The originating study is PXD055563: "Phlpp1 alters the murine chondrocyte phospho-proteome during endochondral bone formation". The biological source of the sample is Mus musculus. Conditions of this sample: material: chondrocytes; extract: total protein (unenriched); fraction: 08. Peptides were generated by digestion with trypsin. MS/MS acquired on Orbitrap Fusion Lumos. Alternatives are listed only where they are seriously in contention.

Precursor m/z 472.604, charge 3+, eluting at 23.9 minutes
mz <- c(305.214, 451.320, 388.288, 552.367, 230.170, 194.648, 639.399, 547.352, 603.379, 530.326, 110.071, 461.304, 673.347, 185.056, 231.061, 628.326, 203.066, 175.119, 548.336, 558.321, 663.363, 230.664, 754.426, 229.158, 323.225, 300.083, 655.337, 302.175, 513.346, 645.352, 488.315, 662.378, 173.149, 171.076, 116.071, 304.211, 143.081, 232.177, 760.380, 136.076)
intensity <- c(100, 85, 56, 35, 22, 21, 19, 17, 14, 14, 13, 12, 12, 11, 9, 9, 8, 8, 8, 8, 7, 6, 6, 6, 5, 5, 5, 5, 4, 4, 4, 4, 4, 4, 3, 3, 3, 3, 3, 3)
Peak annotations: 451.320 [y1 +K[TMTpro]], 552.367 [y2 +T], 639.399 [y3 +S], 754.426 [y4 +D], 547.352 [b2 +NK[TMTpro]], 662.378 [b3 +D], 530.326 [b2-NH3], 645.352 [b3-NH3], 760.380 [b4-NH3], 663.363 [K[TMTpro]DD internal], 305.214 [intact tag]
Plausible peptides: {"NK[TMTpro]DDSTK[TMTpro]": "very strong, 99%"}
Modifications: a TMTpro tag on K2 and a TMTpro tag on K7
Molecular formula: C47[13C]14H104N12[15N]4O21
Bond coverage: 5 of 6
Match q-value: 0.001
Species: Mus musculus